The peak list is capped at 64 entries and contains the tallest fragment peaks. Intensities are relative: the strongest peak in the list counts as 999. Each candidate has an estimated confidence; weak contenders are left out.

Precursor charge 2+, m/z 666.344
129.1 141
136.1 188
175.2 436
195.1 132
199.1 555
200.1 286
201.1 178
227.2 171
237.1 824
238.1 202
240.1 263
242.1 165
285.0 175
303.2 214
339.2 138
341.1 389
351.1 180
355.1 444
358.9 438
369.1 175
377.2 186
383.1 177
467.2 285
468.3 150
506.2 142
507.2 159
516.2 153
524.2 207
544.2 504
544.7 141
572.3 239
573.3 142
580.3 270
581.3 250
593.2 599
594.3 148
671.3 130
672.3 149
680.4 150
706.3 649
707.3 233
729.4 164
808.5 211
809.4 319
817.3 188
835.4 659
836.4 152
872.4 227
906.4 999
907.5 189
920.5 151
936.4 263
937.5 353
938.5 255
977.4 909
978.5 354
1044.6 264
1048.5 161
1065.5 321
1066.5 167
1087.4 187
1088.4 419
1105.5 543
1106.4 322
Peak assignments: 175.2: y1; 377.2: y3; 506.2: y4; 593.2: y5; 706.3: y6; 835.4: y7; 906.4: y8; 977.4: y9; 1105.5: y10; 227.2: b2; 355.1: b3; 817.3: y7-H2O; 1087.4: y10-H2O; 808.5: b8-H2O; 809.4: b8-NH3; 937.5: b9-H2O; 199.1: a2; 594.3: y5 iso1; 707.3: y6 iso1; 836.4: y7 iso1; 907.5: y8 iso1; 978.5: y9 iso1; 1106.4: y10 iso1
Proposed sequence: IIQAAELSESDR
Certainty: very high
PTMs: none; Chemical formula: C55H94N16O22; Monoisotopic mass: 1330.6729 Da; Protein: Ribosomal RNA small subunit methyltransferase A (rsmA, Q118D2); Location: 23-34; Neutral mass: 1330.673 Da

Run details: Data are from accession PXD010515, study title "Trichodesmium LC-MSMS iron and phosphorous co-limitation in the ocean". The sample comes from Trichodesmium erythraeum IMS101. Sample conditions: strain: IMS101. Proteins were proteolysed with trypsin. Acquisition was done on Orbitrap Fusion. Fragment m/z values are accurate only to about 0.5.